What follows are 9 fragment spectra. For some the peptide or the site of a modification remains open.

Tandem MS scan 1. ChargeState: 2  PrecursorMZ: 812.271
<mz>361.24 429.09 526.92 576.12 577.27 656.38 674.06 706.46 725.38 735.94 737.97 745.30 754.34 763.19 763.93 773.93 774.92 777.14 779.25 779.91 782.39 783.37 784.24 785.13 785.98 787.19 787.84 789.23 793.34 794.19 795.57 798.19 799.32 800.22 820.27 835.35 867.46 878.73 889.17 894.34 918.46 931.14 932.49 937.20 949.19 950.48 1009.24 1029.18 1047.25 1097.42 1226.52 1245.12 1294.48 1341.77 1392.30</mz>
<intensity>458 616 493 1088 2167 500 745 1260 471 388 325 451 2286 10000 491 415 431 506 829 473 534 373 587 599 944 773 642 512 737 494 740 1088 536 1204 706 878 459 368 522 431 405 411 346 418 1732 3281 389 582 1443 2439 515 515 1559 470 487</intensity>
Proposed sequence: S[Phospho]DDEFDEESEEGR
ID confidence: 99%
Mods: phosphorylation on S1
Peak identities: 361.24: y3 | 577.27: y5 | 706.46: y6 | 835.35: y7 | 950.48: y8 | 1097.42: y9 | 1226.52: y10 | 674.06: b5 | 789.23: b6 | 1047.25: b8 | 1392.30: b11 | 429.09: b4-H3PO4 | 576.12: b5-H3PO4 | 820.27: b7-H3PO4 | 949.19: b8-H3PO4 | 1029.18: b8-H2O | 1294.48: b11-H3PO4 | 763.19: p-H3PO4++

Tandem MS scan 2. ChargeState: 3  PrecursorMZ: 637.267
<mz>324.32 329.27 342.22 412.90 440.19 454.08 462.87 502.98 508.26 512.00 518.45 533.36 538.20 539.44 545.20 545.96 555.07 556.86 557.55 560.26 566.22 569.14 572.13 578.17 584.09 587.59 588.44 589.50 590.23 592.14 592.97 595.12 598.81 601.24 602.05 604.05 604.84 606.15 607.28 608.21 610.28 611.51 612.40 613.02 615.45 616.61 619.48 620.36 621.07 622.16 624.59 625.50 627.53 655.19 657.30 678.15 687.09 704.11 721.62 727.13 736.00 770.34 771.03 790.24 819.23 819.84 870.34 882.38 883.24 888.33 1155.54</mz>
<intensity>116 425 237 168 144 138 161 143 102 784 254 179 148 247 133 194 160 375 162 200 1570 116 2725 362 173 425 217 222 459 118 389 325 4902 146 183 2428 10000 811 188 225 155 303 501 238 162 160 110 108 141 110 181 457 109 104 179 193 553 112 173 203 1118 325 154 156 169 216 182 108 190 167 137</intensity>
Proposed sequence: no peptide assigned

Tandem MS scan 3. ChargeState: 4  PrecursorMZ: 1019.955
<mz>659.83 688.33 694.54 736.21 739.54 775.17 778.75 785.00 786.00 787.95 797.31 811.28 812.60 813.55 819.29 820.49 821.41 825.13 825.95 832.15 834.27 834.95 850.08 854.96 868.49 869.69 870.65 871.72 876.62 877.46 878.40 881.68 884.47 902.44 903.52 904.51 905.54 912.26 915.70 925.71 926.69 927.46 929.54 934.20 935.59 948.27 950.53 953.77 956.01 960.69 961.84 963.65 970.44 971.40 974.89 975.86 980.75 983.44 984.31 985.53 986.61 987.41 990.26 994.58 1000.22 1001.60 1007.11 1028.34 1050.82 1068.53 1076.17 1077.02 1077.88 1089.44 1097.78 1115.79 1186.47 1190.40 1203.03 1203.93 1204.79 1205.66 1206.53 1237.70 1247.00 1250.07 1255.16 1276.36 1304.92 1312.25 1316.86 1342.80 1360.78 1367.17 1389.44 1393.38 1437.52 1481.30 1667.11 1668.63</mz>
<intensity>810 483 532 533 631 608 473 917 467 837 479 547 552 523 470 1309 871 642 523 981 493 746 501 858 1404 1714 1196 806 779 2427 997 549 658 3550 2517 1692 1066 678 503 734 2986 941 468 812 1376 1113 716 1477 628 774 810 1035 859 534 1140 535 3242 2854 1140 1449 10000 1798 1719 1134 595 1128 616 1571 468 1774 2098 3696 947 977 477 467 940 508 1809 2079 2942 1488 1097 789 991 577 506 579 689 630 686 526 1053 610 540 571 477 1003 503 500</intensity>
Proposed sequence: LGTPEANGQEENDLPPGTPDAFAQLLTC[Carbamidomethyl]PYC[Carbamidomethyl]DRGY[Phospho]K via the M+2 peak
ID confidence: 30%
Next best: LGTPEANGQEENDLPPGTPDAFAQLLTC[Carbamidomethyl]PY[Phospho]C[Carbamidomethyl]DRGYK via the M+2 peak - 10%; MGKESETLNVIDPGLMDLNGMSEDALEWDET[Phospho]DISNK - 5%
Peak identities under the best match: 877.46: y13++ | 986.61: y15++ | 1360.78: y23++ | 868.49: b9

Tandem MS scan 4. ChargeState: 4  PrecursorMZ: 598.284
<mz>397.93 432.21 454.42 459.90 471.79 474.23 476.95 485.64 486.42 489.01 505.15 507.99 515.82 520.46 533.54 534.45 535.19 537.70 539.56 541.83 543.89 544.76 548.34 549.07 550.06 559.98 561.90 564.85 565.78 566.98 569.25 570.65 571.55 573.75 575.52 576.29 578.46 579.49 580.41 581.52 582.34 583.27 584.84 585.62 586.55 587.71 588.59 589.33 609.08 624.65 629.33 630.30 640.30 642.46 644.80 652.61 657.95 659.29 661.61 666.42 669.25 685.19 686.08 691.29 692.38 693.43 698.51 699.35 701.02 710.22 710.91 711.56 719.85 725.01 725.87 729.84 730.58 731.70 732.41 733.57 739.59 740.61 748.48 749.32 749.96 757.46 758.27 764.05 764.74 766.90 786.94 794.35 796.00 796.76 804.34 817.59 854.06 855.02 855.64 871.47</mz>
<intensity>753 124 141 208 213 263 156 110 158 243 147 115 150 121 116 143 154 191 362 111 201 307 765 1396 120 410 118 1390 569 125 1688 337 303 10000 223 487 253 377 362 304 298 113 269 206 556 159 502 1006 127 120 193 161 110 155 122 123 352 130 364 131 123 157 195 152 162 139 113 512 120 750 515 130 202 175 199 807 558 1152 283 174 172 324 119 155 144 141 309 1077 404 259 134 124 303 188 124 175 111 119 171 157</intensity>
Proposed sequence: VPYTHASTLSEELS[Phospho]PPSHQTK via the M+1 peak
ID confidence: 25%
Peak identities: 764.05: y20+++ | 731.70: y19+++ or y20-H3PO4+++ | 573.75: p-H3PO4++++

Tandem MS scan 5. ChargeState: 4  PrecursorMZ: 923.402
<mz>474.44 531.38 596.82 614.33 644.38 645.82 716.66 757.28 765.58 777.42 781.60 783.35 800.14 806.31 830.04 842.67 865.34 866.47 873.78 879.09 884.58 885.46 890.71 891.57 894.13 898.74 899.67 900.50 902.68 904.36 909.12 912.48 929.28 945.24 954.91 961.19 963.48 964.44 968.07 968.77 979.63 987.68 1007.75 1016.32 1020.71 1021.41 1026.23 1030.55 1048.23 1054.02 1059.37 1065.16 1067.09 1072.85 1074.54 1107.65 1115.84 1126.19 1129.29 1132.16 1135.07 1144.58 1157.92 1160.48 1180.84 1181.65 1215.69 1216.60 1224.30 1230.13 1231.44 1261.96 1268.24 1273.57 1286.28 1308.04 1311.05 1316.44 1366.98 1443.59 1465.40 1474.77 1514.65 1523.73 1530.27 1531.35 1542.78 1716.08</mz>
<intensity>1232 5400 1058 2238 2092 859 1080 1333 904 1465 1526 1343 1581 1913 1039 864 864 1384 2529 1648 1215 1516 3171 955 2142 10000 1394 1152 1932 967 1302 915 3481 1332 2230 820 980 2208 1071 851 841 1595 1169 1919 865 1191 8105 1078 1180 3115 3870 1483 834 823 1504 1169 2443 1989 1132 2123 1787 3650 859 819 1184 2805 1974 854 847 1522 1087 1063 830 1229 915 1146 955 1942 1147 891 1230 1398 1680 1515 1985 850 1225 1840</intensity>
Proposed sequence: ALENGEADEPS[Phospho]FSDPEDFVDDVSEEELLGDVLK via the M+1 peak
ID confidence: 60%
Next best: ALENGEADEPSFS[Phospho]DPEDFVDDVSEEELLGDVLK via the M+1 peak - 30%
Localization is not certain.
Organism: Mus musculus
Peak identities under the best match: 474.44: y4 | 531.38: y5 | 644.38: y6 | 757.28: y7 | 1144.58: y10 | 1231.44: y11 | 1132.16: y20++ | 614.33: b6 | 800.14: b8 | 929.28: b9 | 1230.13: b22++ | 1273.57: b23++ | 1523.73: b27++ | 783.35: b8-NH3 | 1474.77: b27-H3PO4++ | 1026.23: y18++ or b10 | 1180.84: b21++ or b22-H3PO4++ | 1514.65: b27-H2O++ or a14 | 1542.78: y14-H2O or b14 | 898.74: p-H3PO4++++

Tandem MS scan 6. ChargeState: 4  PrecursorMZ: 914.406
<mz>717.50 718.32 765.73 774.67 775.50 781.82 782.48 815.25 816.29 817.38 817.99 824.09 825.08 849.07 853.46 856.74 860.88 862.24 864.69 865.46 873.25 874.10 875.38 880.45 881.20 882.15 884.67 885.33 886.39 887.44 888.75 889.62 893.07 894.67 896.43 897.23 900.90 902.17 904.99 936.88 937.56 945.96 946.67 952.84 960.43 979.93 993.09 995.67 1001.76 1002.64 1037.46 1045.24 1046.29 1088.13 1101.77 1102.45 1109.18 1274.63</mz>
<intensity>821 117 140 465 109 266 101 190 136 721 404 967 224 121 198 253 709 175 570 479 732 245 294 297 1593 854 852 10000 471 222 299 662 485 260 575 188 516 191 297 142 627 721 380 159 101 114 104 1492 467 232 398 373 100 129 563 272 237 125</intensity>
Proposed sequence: QDS[Phospho]NRS[Phospho]EKETTQVVQEAEPESGAQPRPGYFK via the M+2 peak
ID confidence: 50%
Next best: QDS[Phospho]NRSEKET[Phospho]TQVVQEAEPESGAQPRPGYFK via the M+2 peak - 10%; QDS[Phospho]NRSEKETT[Phospho]QVVQEAEPESGAQPRPGYFK via the M+2 peak - 10%; QDSNRS[Phospho]EKET[Phospho]TQVVQEAEPESGAQPRPGYFK via the M+2 peak - 5%
Localization is not certain.
Peak identities under the best match: 717.50: y13++ | 817.38: y15++ | 995.67: y18++ | 1045.24: y19++ | 1109.18: y20++

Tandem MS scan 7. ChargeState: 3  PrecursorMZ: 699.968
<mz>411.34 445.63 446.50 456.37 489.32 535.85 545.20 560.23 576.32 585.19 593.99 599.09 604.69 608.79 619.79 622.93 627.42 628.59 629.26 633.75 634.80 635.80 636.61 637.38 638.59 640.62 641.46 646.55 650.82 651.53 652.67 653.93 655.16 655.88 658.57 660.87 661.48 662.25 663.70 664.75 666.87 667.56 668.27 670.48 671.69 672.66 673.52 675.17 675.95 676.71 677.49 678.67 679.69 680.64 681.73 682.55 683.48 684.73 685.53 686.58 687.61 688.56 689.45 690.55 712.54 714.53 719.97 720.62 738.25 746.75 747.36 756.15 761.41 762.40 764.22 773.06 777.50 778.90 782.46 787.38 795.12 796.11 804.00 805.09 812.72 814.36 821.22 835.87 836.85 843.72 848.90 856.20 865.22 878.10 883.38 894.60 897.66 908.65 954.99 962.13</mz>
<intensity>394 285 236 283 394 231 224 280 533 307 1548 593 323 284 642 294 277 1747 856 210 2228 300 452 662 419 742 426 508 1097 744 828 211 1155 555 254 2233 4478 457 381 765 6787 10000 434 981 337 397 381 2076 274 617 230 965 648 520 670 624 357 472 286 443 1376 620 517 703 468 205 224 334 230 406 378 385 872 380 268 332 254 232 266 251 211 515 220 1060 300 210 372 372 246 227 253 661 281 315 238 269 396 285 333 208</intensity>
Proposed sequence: TSDGKSPAS[Phospho]PTS[Phospho]PHMPALR via the M+1 peak
ID confidence: 75%
Next best: TSDGKSPASPT[Phospho]S[Phospho]PHMPALR via the M+1 peak - 10%; TSDGKSPAS[Phospho]PT[Phospho]SPHMPALR via the M+1 peak - 5%
Localization is not certain.
Organism: Mus musculus
Peak identities under the best match: 593.99: y10++ | 761.41: y13++ | 805.09: y14++ | 489.32: b5 | 576.32: b6 | 687.61: b13++ | 628.59: y11-H3PO4++ | 655.16: b7-H2O | 678.67: b13-H2O++ or b13-NH3++ | 666.87: p-H3PO4+++

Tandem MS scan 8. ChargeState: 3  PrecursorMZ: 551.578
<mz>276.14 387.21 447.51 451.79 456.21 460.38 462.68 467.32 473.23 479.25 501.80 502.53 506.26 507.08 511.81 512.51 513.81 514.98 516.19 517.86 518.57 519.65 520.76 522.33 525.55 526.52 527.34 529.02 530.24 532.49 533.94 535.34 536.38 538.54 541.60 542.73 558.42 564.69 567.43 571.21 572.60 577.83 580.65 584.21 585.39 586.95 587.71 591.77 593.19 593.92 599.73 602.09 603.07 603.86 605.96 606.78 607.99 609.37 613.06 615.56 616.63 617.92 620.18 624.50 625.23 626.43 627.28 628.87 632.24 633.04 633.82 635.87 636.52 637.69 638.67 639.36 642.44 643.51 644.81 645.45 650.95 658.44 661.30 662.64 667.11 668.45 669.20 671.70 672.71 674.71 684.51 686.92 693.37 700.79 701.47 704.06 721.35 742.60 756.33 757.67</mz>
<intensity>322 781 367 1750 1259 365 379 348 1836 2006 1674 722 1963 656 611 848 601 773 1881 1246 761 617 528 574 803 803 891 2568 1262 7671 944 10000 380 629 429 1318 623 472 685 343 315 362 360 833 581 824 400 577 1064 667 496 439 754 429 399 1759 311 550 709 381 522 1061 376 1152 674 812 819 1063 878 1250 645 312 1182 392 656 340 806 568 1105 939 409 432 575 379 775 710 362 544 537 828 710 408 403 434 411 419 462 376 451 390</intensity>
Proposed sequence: none found

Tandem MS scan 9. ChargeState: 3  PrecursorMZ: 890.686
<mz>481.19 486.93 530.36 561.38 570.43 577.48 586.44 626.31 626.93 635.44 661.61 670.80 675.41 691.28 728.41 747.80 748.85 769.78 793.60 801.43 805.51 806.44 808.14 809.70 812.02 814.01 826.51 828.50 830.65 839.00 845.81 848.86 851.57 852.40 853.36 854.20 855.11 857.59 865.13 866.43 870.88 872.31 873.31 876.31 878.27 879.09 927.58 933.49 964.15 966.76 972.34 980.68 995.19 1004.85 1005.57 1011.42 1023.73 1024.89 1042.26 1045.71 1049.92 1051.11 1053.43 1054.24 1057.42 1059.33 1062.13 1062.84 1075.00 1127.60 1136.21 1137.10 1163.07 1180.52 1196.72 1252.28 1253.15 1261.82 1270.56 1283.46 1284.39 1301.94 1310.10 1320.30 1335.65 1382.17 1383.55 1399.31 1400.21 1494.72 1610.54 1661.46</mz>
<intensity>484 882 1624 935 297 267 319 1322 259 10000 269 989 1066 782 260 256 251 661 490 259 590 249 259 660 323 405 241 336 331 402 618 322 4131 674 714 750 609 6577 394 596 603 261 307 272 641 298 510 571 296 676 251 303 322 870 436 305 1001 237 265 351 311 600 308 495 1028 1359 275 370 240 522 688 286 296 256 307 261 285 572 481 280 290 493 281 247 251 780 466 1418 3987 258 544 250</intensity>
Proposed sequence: YAYFN[Deamidated]GC[Carbamidomethyl]SSPT[Phospho]APLSPM[Oxidation]S[Phospho]PPGYK via the M+1 peak
ID confidence: 75%
Next best: YAYFNGC[Carbamidomethyl]SS[Phospho]PTAPLSPM[Oxidation]S[Phospho]PPGYK via the M+2 peak - 10%
Organism: Mus musculus
Peak identities under the best match: 561.38: y5 | 972.34: y8 | 486.93: y8++ | 1059.33: y9 | 530.36: y9++ | 635.44: y11++ | 670.80: y12++ | 853.36: y15++ | 1062.84: y19++ | 964.15: b8 | 1400.21: b12 | 1610.54: b14 | 626.31: y11-H2O++ | 1399.31: b13-H3PO4 | 857.59: p-H3PO4+++

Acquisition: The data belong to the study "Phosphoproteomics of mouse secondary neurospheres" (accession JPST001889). The sample originates from Mus musculus. Enzyme used for proteolysis: trypsin. The measurements were made on LTQ Orbitrap. Expect fragment mass errors of up to 0.5 m/z.